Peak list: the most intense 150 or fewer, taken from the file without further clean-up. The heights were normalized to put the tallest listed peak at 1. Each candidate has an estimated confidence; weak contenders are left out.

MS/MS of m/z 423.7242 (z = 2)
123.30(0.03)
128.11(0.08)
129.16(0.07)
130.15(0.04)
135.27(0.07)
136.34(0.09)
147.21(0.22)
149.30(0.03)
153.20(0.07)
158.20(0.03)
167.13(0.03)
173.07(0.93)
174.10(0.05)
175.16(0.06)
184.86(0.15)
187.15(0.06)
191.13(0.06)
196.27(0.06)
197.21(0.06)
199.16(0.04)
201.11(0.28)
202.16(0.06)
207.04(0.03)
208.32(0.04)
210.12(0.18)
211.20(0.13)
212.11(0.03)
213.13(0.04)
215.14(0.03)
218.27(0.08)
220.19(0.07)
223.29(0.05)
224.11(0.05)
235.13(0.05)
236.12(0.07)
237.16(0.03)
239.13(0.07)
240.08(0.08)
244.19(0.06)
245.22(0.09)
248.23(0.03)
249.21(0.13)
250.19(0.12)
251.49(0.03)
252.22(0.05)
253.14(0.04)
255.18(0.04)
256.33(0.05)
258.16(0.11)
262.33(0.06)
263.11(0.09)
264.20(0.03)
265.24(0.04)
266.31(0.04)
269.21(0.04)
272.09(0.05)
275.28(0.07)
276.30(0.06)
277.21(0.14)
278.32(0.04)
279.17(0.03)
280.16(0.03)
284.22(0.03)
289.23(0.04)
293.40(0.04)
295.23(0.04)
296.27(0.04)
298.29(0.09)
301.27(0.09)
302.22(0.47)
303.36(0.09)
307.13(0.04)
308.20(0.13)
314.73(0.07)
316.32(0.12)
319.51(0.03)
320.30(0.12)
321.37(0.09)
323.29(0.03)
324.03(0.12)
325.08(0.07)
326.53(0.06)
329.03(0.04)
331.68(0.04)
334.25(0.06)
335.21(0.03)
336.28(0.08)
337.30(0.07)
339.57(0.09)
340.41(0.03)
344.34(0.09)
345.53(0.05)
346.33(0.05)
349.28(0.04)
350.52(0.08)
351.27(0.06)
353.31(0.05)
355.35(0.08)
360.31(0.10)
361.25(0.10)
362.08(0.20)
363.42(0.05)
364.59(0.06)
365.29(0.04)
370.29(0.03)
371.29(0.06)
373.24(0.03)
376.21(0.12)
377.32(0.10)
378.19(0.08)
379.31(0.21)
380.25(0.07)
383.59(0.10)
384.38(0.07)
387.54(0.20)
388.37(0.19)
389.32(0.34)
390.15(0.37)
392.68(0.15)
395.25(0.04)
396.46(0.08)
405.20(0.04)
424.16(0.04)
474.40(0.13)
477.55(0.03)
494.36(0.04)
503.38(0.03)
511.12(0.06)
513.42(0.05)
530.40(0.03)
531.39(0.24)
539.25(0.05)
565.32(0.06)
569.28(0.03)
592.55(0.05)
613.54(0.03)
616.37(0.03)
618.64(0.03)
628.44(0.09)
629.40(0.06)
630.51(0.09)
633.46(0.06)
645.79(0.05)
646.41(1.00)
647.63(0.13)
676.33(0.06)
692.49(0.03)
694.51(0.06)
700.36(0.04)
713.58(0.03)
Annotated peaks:
153.20 y1
173.07 a2
201.11 b2
298.29 b3-18
316.32 b3
324.03 y6^2
360.31 y3-17
474.40 y4
531.39 y5
646.41 y6
Potential peptides:
  TVDGPSHK[+6.0201] (0.98)
Modifications: a heavy SILAC label on K8 | Calculated monoisotopic mass: 845.4339 Da | Error: -0.0 ppm | Intensity explained: 23% | Cleavages seen: 4 of 7 | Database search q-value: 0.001 | Neutral mass: 845.434 Da | Order taken from the database: T1-V2, P5-H7

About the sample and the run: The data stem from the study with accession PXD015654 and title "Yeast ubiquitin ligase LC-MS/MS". Sample species: Saccharomyces cerevisiae. Sample details: material: cells; medium: synthetic complete medium (SILAC light/heavy); time: early logarithmic phase. Enzyme used for proteolysis: trypsin. The mass spectrometer used was LTQ Orbitrap Velos, with CID as the fragmentation method. MS2 resolution: low (0.5 m/z tolerance).